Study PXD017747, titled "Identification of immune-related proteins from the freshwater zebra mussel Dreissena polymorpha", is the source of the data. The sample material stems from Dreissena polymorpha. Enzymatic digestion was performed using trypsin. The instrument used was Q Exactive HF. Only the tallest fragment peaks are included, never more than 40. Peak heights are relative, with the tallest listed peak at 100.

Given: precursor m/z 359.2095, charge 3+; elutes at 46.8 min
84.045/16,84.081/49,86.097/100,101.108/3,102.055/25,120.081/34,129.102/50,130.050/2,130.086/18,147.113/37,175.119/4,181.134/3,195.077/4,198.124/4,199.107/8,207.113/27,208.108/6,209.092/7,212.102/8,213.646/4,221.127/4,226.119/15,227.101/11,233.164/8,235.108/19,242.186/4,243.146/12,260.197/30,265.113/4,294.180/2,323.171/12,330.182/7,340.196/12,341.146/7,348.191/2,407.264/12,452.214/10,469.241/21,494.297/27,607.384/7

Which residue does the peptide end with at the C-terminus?
That is lysine (K).

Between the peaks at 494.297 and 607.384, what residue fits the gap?
A residue mass of 113.084, that of leucine or isoleucine (L/I), matches the observed gap of 113.087.

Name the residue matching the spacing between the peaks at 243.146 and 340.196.
The match is proline (P): gap 97.050, residue mass 97.053.

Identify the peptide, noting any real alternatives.
KNPELSFLK (99%)

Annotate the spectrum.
{"86.097": "imm. L/I", "129.102": "y1-18", "84.081": "imm. K-17", "147.113": "y1", "120.081": "imm. F", "260.197": "y2", "207.113": "SF-28 internal", "494.297": "y4", "102.055": "imm. E", "469.241": "b4", "235.108": "SF internal", "130.086": "y1-17", "84.045": "imm. E-18", "226.119": "b2-17", "323.171": "b3-17", "243.146": "b2", "340.196": "b3", "407.264": "y3", "227.101": "PE internal", "452.214": "b4-17", "212.102": "NP internal", "199.107": "PE-28 internal", "607.384": "y5", "341.146": "NPE internal", "330.182": "LSF-18 internal", "209.092": "PE-18 internal", "242.186": "y2-18", "101.108": "a1", "348.191": "LSF internal"}

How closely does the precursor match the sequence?
Against the calculated m/z of 359.2097, the error is -0.6 ppm.

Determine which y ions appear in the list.
y1, y2, y3, y4 and y5.